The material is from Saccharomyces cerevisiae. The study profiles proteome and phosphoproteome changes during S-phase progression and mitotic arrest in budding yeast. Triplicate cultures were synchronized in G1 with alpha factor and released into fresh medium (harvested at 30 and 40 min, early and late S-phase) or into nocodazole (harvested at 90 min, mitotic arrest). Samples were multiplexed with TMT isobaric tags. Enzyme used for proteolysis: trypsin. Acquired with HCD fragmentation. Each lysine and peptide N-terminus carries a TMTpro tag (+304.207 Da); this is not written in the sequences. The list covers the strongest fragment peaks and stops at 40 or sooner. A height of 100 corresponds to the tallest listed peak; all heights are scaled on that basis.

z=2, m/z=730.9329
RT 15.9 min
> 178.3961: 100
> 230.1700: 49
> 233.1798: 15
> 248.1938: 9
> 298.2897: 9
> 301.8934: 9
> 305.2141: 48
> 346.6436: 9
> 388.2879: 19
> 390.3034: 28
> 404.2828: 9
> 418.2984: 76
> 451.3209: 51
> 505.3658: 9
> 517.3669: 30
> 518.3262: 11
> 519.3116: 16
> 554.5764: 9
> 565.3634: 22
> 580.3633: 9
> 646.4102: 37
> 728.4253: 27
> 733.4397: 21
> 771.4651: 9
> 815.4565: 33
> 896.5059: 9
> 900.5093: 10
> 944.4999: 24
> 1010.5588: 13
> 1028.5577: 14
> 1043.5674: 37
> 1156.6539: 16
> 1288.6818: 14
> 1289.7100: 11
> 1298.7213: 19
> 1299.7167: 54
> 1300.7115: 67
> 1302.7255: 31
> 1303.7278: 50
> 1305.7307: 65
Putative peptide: LVESYNK, high
Modifications: only the fixed ones; Theoretical neutral mass: 1459.8532 Da; Error: -1.3 ppm; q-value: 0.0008; Protein match: Ribonuclease 3 (RNT1, Q02555); Organism: Saccharomyces cerevisiae; Precursor neutral mass: 1459.851 Da; Residues the ladder does not order: none
Peak assignments: 451.32 = y1; 565.36 = y2; 728.43 = y3; 815.46 = y4; 944.50 = y5; 1043.57 = y6; 418.30 = b1; 517.37 = b2; 646.41 = b3; 733.44 = b4; 896.51 = b5; 390.30 = a1; 305.21 = intact tag